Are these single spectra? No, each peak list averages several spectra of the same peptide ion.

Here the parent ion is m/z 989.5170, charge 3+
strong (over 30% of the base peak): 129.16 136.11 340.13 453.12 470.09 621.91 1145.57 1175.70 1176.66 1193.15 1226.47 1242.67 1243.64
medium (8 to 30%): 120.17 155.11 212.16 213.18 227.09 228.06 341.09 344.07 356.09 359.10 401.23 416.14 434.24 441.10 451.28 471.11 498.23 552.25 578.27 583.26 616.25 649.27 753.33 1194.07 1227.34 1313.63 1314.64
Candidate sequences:
- GPNM(ox)VTPEILKPDMIAPGVN(deam)ILASWTGK (0.35)
- GPN(deam)MVTPEILKPDM(ox)IAPGVNILASWTGK (0.25)
- GPN(deam)M(ox)VTPEILKPDMIAPGVNILASWTGK (0.25)
Labelled peaks for the leading candidate:
m/z 129.16: y1-H2O
m/z 1226.47: y23 2+
m/z 1314.64: y13
m/z 649.27: y6
m/z 578.27: y5
m/z 616.25: b6
m/z 416.14: b4
m/z 498.23: b5-NH3
m/z 155.11: b2

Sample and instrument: Biological source: Zea mays. Fragmented by HCD. Fragment m/z values are accurate only to about 0.5.